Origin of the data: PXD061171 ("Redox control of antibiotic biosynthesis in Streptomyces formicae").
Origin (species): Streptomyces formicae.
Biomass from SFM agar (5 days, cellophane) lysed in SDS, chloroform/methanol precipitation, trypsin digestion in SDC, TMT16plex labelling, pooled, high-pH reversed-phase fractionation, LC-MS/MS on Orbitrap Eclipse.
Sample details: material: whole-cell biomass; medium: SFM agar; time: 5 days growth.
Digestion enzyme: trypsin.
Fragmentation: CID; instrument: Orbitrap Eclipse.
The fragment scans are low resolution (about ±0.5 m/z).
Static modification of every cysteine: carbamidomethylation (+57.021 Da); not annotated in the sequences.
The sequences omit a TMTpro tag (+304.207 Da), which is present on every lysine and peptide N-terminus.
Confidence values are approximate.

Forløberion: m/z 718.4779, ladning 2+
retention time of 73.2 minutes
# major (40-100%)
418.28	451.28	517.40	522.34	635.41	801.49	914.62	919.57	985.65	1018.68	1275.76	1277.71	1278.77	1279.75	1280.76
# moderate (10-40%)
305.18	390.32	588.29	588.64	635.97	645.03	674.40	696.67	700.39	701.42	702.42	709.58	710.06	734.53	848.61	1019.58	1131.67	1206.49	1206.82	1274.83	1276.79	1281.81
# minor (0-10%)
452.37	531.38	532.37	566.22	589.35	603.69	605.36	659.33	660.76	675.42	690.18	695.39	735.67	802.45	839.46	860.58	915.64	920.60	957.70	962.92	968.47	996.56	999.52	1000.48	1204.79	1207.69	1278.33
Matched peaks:
| m/z | ion |
|---|---|
| 451.28 | y1+ |
| 522.34 | y2+ |
| 635.41 | y3+ |
| 734.53 | y4+ |
| 848.61 | y5+ |
| 919.57 | y6+ |
| 1018.68 | y7+ |
| 418.28 | b1+ |
| 517.40 | b2+ |
| 588.29 | b3+ |
| 702.42 | b4+ |
| 801.49 | b5+ |
| 914.62 | b6+ |
| 985.65 | b7+ |
| 968.47 | b7-NH3+ |
| 390.32 | a1+ |
| 674.40 | a4+ |
| 957.70 | a7+ |
| 709.58 | precursor-H2O++ |
| 452.37 | y1+ 13C |
| 735.67 | y4+ 13C |
| 802.45 | b5+ 13C |
| 915.64 | b6+ 13C |
| 920.60 | y6+ 13C |
| 1019.58 | y7+ 13C |
Best candidate: IVANVIAK
P(correct): 0.99
Molecular formula: C54[13C]14H120N12[15N]4O16
Calculated mass: 1434.9419 Da
Error: -0.5 ppm
Bonds covered: 7 of 7
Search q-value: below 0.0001
Neutral mass: 1434.941 Da
Order not fixed by the main ion series: none